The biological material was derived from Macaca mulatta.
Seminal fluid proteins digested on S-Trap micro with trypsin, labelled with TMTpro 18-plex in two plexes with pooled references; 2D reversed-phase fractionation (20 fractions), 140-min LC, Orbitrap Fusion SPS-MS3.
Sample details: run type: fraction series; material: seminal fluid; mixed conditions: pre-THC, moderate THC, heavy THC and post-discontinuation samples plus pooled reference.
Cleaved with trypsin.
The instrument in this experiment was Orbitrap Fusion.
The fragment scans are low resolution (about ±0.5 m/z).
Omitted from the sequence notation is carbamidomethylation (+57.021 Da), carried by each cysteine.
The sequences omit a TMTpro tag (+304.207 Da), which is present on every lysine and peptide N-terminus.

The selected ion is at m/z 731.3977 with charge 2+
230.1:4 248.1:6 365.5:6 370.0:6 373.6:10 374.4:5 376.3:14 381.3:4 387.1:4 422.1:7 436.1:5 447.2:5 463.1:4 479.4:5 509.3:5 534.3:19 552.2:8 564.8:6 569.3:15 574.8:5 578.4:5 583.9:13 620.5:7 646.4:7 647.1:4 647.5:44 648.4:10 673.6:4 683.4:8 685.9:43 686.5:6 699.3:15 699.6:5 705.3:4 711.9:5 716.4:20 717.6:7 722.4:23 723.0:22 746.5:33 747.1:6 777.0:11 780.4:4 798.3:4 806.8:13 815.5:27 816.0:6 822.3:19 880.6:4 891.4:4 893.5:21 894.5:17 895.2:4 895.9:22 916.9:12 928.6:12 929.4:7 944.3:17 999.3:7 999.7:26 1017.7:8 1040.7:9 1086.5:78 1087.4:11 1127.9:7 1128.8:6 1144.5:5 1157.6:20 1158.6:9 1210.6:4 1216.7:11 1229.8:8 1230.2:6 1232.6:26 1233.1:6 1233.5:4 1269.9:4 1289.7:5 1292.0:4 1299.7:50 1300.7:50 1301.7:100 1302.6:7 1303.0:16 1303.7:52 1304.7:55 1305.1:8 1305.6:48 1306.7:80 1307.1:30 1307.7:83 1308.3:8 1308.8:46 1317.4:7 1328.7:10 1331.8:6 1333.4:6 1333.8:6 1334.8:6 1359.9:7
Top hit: ASALVFFSCR [99%]
Formula: C60[13C]7H105N15[15N]2O17S | Backbone bonds with an ion: 7 of 9 | Observed mass: 1460.781 Da
Peaks accounted for: b1 = 376.3 | y3 = 422.1 | b3 = 534.3 | y4-NH3 = 552.2 | y4 = 569.3 | b4 = 647.5 | b4 13C = 648.4 | y5-NH3 = 699.3 | y5 = 716.4 | p-H2O++ = 722.4 | b5 = 746.5 | y6-NH3 = 798.3 | y6 = 815.5 | b6 = 893.5 | y7 = 928.6 | y8 = 999.7 | b7 = 1040.7 | y9 = 1086.5 | y9 13C = 1087.4